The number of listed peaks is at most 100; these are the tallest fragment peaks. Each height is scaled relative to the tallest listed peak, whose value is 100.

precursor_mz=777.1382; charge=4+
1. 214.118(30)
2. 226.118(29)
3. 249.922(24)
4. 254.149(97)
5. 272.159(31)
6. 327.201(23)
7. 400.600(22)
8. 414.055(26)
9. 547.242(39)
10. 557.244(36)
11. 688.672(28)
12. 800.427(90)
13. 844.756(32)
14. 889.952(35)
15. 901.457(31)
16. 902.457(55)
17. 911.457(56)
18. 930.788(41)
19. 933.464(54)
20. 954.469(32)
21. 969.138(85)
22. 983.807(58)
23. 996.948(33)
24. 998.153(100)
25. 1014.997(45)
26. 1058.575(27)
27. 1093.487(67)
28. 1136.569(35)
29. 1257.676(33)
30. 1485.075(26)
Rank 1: ISAMGDLFNKYSGELIASGVITPQQQTAK plus a potassium ion in place of a proton (+37.956 Da), site not determined
Confidence: weak
Next best: none close
Precursor neutral mass: 3104.524 Da
Peak annotations: 998.15 [y_28+++] | 254.15 [b_3-H2O] | 800.43 [y_7] | 969.14 [y_27+++] | 933.46 [y_18++] | 1015.00 [y_19++] | 557.24 [b_6-H2O] | 889.95 [y_17++] | 1257.68 [y_12] | 996.95 [b_19++] | 901.46 [y_8] | 272.16 [b_3] | 226.12 [internal PQ]

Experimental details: The study's record names Leishmania tarentolae and Trypanosoma cruzi cruzi. Digestion of the proteins employed trypsin. Acquisition instrument: Q Exactive.